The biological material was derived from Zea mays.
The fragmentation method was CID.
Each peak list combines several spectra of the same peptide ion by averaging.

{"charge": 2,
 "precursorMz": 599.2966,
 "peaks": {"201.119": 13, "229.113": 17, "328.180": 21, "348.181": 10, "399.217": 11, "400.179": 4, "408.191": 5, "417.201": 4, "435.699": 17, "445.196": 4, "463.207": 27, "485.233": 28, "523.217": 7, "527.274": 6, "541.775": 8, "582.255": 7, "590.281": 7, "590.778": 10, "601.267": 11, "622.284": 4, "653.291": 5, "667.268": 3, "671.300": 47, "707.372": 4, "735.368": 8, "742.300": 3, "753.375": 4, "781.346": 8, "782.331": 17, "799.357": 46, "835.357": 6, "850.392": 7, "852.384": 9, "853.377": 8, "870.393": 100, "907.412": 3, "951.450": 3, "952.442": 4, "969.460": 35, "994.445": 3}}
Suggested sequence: DLVAQAHN[Deamidated]GSGK
Estimated confidence: 99%
PTMs: deamidation on N8
Formula: C49H80N16O19
Matched intensity: 92%
Cleavages seen: 9 of 11
Stretches of unproven order: A6-H7, G11-K12
Peak annotations: y4 (348.181) | y5 (463.207) | y7 (671.300) | y8 (799.357) | y8++ (400.179) | y9 (870.393) | y9++ (435.699) | y10 (969.460) | y10++ (485.233) | y11++ (541.775) | b2 (229.113) | b3 (328.180) | b4 (399.217) | b5 (527.274) | b7 (735.368) | b8 (850.392) | b9 (907.412) | b10 (994.445) | y5-H2O (445.196) | y6-H2O (582.255) | y7-H2O (653.291) | y8-H2O (781.346) | y8-NH3 (782.331) | y9-H2O (852.384) | y10-H2O (951.450) | y10-NH3 (952.442) | a2 (201.119) | a7 (707.372) | precursor-H2O++ (590.281) | precursor-NH3++ (590.778) | int(AQAH) (408.191) | y9-H2O iso1 (853.377)